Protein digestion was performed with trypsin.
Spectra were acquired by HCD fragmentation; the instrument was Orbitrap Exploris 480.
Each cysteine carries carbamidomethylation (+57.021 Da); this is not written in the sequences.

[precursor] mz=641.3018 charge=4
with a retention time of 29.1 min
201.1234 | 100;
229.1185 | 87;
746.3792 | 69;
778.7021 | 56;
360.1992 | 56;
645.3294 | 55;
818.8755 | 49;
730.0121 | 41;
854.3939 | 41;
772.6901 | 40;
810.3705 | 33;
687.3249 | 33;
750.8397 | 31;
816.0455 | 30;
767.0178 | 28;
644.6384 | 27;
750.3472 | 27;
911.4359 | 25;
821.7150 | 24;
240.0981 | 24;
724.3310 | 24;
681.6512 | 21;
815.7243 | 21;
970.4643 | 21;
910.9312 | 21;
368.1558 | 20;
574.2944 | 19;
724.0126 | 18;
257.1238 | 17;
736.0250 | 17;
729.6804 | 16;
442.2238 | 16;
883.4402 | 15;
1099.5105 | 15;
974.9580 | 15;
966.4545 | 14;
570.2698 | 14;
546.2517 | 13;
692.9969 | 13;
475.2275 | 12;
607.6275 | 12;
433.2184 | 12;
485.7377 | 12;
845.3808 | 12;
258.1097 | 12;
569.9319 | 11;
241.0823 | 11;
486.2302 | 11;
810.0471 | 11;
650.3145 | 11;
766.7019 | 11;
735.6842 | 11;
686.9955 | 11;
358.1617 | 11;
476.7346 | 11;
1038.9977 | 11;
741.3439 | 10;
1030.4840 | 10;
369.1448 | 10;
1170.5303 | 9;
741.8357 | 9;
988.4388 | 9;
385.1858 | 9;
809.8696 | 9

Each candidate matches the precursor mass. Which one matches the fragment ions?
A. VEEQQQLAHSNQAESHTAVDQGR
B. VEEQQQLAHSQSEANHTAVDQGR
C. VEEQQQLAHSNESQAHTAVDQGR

Answer: A

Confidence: secure, 99%
Assignments:
y3 360.20
y4 475.23
y5 574.29
y6 645.33
y7 746.38
y8 883.44
y8 2+ 442.22
y9 970.46
y9 2+ 485.74
y10 1099.51
y14 2+ 750.35
y15 2+ 818.88
y15 3+ 546.25
y16 2+ 854.39
y16 3+ 569.93
y17 2+ 910.93
y17 3+ 607.63
y18 2+ 974.96
y18 3+ 650.31
y19 2+ 1039.00
y19 3+ 693.00
y20 3+ 735.68
y21 3+ 778.70
y22 3+ 821.72
b2 229.12
b3 358.16
y8-H2O 2+ 433.22
y9-H2O 2+ 476.73
y14-H2O 2+ 741.34
y14-NH3 2+ 741.84
y15-H2O 2+ 809.87
y15-NH3 2+ 810.37
y16-H2O 2+ 845.38
y18-NH3 2+ 966.45
y19-NH3 2+ 1030.48
b6-H2O 724.33
a2 201.12
internal-EQ-H2O 240.10
internal-QQ 257.12
internal-EQ 258.11
internal-QQQ 385.19
y16 3+ isotope 570.27
y20 3+ isotope 736.03
y17 2+ isotope 911.44